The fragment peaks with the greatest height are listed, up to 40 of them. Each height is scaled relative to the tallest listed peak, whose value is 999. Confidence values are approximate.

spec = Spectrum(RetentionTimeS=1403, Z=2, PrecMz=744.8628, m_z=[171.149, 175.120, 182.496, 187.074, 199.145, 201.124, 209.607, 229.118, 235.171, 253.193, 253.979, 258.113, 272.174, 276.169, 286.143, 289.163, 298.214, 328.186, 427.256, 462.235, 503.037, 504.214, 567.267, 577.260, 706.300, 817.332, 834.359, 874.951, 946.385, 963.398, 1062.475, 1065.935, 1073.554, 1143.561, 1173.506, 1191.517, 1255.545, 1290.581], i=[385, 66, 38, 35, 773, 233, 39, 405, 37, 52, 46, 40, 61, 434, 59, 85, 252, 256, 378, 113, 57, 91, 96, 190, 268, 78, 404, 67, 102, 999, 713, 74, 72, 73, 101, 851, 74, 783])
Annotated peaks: 175.120 y1 +R, 276.169 y2 +T, 462.235 y4 +AD, 577.260 y5 +D, 706.300 y6 +E, 834.359 y7 +Q, 963.398 y8 +E, 1062.475 y9 +V, 1191.517 y10 +E, 1290.581 y11 +V, 199.145 b2 +VV, 298.214 b3 +V, 427.256 b4 +E, 817.332 y7-NH3, 946.385 y8-NH3, 1173.506 y10-H2O, 171.149 a2, 187.074 int DA, 201.124 int VE-CO, 229.118 int VE, 328.186 int VVE
Best candidate: VVVEVEQEDADTR
Reliability: 0.99
Other candidates: nothing close
PTMs: none
Mass error: +0.5 ppm
Share of listed intensity explained: 88%
Cleavages seen: 10 of 12
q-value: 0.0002
Residues the ladder does not order: A10-D11

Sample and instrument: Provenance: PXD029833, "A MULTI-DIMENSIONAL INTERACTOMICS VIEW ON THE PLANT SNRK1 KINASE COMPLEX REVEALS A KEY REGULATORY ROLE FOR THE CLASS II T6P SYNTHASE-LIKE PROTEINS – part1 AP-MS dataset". This one is from Arabidopsis thaliana. The peptides come from proteins digested with trypsin.